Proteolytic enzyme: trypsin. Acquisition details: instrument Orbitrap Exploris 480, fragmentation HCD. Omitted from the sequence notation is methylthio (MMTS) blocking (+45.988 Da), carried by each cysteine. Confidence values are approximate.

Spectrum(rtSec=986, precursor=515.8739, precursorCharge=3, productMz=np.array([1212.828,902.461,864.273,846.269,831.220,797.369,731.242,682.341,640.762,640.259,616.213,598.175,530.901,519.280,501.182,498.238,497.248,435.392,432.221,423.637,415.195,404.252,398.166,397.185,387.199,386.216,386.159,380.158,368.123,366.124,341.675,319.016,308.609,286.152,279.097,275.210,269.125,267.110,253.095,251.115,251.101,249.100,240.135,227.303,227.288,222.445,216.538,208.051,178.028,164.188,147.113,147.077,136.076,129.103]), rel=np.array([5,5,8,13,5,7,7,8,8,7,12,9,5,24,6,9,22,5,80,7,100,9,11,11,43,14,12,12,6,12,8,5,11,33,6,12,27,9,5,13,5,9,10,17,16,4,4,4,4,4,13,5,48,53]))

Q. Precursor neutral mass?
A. Subtract 1.00728 from the m/z and multiply the result by 3: 1544.600 Da.

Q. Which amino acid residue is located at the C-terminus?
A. K (lysine).

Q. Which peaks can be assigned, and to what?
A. 147.113: y(1)+, 275.210: y(2)+, 404.252: y(3)+, 519.280: y(4)+, 682.341: y(5)+, 341.675: y(5)++, 797.369: y(6)+, 640.259: y(10)++, 267.110: b(2)+, 864.273: b(7)+, 129.103: y(1)-H2O+, 249.100: b(2)-H2O+, 386.159: b(3)-H2O+, 501.182: b(4)-H2O+, 616.213: b(5)-H2O+, 308.609: b(5)-H2O++, 731.242: b(6)-H2O+, 366.124: b(6)-H2O++, 846.269: b(7)-H2O+, 423.637: b(7)-H2O++, 368.123: int HDD, 136.076: imm(Y), 640.762: y(10)++ isotope

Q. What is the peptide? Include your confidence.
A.
- EHHDDDDYDEKK: very high, 99%

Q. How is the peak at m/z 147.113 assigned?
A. At m/z 147.113 the ion is y(1)+, which denotes the last residue (K), charge 1+.